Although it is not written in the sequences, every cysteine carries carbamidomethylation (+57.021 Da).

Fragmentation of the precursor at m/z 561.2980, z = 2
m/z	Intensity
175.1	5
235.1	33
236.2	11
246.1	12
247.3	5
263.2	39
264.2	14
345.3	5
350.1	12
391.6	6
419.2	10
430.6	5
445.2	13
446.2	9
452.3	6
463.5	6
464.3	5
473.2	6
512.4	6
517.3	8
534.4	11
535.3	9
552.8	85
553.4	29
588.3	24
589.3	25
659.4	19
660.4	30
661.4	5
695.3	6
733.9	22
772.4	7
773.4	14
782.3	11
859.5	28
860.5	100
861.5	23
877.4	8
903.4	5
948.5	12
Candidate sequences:
#1 VYSLADQVAR	0.99
Mods: none; Precursor error: -5.5 ppm; Share of listed intensity explained: 32%; Bond coverage: 8 of 9; From protein: Protochlorophyllide reductase (AB1Y20_007409, A0AB34IXR2); Protein positions: 59-68; Observed mass: 1120.581 Da; Residues the ladder does not order: V1-Y2
Peak annotations:
ion	m/z
b2	263.2
a2	235.1
y8	859.5
y5	588.3
y6	659.4
b4-H2O	445.2
y2	246.1
b3	350.1
b5	534.4
b5-NH3	517.3
y7	772.4
y4	473.2
y3	345.3
y1	175.1

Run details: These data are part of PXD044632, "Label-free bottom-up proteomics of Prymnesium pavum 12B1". The origin of the sample is Prymnesium parvum. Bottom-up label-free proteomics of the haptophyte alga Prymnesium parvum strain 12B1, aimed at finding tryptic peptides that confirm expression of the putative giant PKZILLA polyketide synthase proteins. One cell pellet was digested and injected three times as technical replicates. Experimental condition: strain: 12B1; material: lyophilized cell pellet; extract: tryptic peptides (urea/SDS lysate). Cleaved with trypsin. The peptide ions were fragmented by CID; the mass spectrometer was Orbitrap Fusion. Fragment m/z values are accurate only to about 0.5.